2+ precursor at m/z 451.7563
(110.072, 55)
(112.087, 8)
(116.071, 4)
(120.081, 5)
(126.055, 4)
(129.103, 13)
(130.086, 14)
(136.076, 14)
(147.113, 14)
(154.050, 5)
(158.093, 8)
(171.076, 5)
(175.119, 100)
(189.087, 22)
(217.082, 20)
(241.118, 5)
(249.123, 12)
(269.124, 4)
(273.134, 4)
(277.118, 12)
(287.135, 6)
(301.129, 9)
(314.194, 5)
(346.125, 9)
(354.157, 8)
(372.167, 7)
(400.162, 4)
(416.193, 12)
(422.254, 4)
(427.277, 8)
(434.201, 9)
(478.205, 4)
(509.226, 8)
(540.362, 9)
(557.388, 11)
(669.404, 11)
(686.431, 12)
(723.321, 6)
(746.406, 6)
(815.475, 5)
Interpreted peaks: y1 +R = 175.119 | y4 +LIR = 557.388 | y5 +E = 686.431 | y6 +E = 815.475 | b2 +SE = 217.082 | b3 +E = 346.125 | y1-NH3 = 158.093 | y2-NH3 = 314.194 | y3-NH3 = 427.277 | y4-NH3 = 540.362 | y5-NH3 = 669.404 | a2 = 189.087 | imm R-NH3 = 112.087
Peptide matches: {"SEELIRR": 0.99}
Modifications: none | Molecular formula: C37H67N13O13 | Theoretical neutral mass: 901.4981 Da | Mass error: -0.1 ppm | Backbone bonds with an ion: 4 of 6 | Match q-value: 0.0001 | Protein's organism: Bacillus subtilis | Residues the ladder does not order: L4-R6

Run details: Organism(s): Bacillus subtilis subsp. subtilis str. 168. Protease used: trypsin. Instrument used: Q Exactive.